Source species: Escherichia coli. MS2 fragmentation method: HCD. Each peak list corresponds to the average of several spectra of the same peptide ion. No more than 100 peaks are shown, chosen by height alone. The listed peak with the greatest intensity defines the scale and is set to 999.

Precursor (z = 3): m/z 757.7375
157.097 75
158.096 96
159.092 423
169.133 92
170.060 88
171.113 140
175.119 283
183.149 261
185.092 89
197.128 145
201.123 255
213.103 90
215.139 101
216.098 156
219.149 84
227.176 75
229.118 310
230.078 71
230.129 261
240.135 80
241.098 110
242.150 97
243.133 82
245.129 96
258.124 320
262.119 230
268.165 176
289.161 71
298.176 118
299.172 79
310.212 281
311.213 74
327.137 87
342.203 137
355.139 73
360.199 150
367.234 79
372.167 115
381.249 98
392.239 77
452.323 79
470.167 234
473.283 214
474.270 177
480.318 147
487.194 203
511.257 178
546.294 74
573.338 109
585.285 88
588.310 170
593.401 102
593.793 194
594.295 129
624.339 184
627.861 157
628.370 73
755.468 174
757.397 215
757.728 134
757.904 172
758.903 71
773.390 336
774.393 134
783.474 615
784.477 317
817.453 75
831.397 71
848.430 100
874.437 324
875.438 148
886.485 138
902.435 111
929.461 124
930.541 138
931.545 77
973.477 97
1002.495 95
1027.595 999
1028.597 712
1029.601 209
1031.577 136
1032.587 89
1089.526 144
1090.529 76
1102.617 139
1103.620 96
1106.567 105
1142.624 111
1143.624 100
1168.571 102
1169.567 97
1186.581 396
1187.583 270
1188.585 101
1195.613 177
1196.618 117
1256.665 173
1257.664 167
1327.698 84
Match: GLPLVLLTN(+0.98)YPSQTGQDLANR
Match confidence: 0.99
Alternatives: none
PTMs: deamidation on N9
Bond coverage: 15 of 20
Source protein: Ribonucleotide monophosphatase NagD (nagD, P0AF24)
Protein positions: 35-55
Taxon: Escherichia coli
Order taken from the database: G1-L2, L7-Y10, G15-Q16
Assigned peaks:
175.119,y1
289.161,y2
360.199,y3
473.283,y4
588.310,y5
773.390,y7
874.437,y8
1002.495,y9
1089.526,y10
1186.581,y11
593.793,y11^2
171.113,b2
268.165,b3
381.249,b4
480.318,b5
593.401,b6
1168.571,y11-H2O
585.285,y11-NH3^2
831.397,y15-NH3^2
452.323,a5
757.728,prec^3
299.172,int(LAN)
310.212,int(PLV)
311.213,int(PLV) M+1
594.295,y11^2 M+1
774.393,y7 M+1
875.438,y8 M+1
1090.529,y10 M+1
1169.567,y11-H2O M+1
1187.583,y11 M+1
1188.585,y11 M+2